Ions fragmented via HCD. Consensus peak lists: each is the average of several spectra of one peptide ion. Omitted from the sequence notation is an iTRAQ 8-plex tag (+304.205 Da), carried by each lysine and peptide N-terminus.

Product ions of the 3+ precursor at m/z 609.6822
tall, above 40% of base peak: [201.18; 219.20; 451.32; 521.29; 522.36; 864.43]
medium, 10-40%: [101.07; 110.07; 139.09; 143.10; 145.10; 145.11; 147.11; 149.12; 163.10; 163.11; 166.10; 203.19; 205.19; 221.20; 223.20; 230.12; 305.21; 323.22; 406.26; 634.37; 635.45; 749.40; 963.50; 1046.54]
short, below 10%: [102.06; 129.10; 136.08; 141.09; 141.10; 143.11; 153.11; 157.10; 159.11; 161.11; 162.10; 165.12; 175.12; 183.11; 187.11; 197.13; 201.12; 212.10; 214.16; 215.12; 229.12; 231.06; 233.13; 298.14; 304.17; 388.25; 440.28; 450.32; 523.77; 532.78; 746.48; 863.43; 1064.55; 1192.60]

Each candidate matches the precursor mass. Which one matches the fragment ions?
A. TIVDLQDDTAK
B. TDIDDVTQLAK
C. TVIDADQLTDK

B fits best.

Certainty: confident
Fragment matches:
451.32 y1 +K
522.36 y2 +A
635.45 y3 +L
406.26 b1 +T
521.29 b2 +D
634.37 b3 +I
749.40 b4 +D
864.43 b5 +D
963.50 b6 +V
1064.55 b7 +T
1192.60 b8 +Q
746.48 y4-NH3
1046.54 b7-H2O
101.07 immonium Q
305.21 whole tag